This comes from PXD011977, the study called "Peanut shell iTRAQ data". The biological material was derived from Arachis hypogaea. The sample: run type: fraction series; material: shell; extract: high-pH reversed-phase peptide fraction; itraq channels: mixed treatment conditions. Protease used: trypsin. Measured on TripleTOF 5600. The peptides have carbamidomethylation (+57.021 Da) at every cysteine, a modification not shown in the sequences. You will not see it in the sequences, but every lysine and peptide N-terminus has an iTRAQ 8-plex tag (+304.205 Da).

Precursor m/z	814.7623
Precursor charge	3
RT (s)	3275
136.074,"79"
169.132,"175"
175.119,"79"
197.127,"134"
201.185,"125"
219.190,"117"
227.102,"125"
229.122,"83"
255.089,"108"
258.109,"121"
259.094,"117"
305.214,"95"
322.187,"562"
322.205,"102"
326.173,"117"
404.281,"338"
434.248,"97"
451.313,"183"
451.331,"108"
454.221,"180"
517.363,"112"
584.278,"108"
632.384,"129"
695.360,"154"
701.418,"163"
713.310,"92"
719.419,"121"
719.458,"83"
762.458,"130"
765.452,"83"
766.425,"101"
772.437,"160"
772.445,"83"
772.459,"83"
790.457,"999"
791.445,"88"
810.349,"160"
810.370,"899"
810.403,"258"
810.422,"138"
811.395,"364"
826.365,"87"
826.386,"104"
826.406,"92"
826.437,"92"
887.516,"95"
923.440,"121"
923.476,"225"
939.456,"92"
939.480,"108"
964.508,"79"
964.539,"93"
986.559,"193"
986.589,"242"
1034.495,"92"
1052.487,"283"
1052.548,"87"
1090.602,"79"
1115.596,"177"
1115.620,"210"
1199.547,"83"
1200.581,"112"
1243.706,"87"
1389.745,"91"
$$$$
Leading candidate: VLDSAPVEQFEIPEFDFR
Confidence: 99%
Molecular formula: C106[13C]7H168N25[15N]O34
Monoisotopic mass: 2441.2421 Da
Matched intensity: 54%
Backbone bonds with an ion: 15 of 17
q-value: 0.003
Measured neutral mass: 2441.265 Da
Annotated peaks:
m/z 175.119: y1
m/z 322.187: y2
m/z 584.278: y4
m/z 810.370: y6
m/z 923.476: y7
m/z 1052.487: y8
m/z 404.281: b1
m/z 517.363: b2
m/z 632.384: b3
m/z 719.419: b4
m/z 790.457: b5
m/z 887.516: b6
m/z 986.589: b7
m/z 1115.620: b8
m/z 1243.706: b9
m/z 1034.495: y8-H2O
m/z 701.418: b4-H2O
m/z 772.445: b5-H2O
m/z 762.458: a5
m/z 169.132: internal-PV-CO
m/z 197.127: internal-PV
m/z 227.102: internal-PE
m/z 258.109: internal-EQ
m/z 305.214: tag ion